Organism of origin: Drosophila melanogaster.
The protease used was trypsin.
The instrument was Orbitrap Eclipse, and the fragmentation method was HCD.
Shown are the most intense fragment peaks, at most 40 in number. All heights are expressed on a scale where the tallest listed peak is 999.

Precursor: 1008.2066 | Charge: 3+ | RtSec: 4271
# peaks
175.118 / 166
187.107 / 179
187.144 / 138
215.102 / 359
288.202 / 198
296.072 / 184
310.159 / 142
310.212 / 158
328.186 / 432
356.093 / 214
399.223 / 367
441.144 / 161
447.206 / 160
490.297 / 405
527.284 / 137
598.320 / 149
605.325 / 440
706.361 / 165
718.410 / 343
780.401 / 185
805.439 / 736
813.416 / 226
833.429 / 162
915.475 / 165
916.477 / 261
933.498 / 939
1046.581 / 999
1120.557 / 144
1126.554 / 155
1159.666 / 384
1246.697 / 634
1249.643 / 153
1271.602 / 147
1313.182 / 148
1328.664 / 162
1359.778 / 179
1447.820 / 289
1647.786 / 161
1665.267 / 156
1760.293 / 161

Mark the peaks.
175.118,y1 +R
288.202,y2 +L
490.297,y4 +TT
605.325,y5 +D
718.410,y6 +L
805.439,y7 +S
933.498,y8 +Q
1046.581,y9 +L
1159.666,y10 +I
1246.697,y11 +S
1359.778,y12 +I
215.102,b2 +DV
328.186,b3 +I
399.223,b4 +A
527.284,b5 +Q
598.320,b6 +A
813.416,b8 +QS
916.477,y8-NH3
706.361,b15-H2O++
187.107,a2

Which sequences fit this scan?
DVIAQAQSGTGKTATFSISILQSLDTTLR
Confidence: 99%
Other candidates: none

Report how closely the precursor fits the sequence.
Theory gives m/z 1008.2067; the error is then -0.1 ppm.

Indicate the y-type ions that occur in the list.
y1, y2, y4, y5, y6, y7, y8, y9, y10, y11 and y12.